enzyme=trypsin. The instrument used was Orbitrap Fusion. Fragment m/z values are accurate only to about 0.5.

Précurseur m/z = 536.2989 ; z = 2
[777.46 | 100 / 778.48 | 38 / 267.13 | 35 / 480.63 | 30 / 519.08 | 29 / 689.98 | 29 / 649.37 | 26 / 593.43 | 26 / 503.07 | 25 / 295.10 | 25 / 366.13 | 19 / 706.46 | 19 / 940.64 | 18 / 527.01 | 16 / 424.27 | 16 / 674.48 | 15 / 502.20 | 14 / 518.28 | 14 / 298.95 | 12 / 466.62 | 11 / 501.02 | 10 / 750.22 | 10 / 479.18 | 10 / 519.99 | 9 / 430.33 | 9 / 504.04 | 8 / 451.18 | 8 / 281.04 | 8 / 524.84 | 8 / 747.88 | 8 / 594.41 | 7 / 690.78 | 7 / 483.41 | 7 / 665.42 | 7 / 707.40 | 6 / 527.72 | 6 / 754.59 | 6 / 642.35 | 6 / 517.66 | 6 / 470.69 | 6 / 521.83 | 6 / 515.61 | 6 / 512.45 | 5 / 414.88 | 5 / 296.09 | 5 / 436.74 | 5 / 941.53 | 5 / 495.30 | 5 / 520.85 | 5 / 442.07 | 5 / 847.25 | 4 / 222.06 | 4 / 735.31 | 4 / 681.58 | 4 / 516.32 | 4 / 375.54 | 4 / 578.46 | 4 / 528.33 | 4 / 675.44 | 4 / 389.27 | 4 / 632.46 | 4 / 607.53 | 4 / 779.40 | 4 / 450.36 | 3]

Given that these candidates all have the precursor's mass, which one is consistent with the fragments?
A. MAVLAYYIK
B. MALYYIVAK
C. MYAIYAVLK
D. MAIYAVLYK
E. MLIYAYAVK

C, i.e. MYAIYAVLK.

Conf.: secure, 99%
Peaks accounted for: 430.33 [y4]; 593.43 [y5]; 706.46 [y6]; 777.46 [y7]; 389.27 [y7^2]; 940.64 [y8]; 295.10 [b2]; 366.13 [b3]; 479.18 [b4]; 642.35 [b5]; 267.13 [a2]; 594.41 [y5 13C]; 707.40 [y6 13C]; 778.48 [y7 13C]; 941.53 [y8 13C]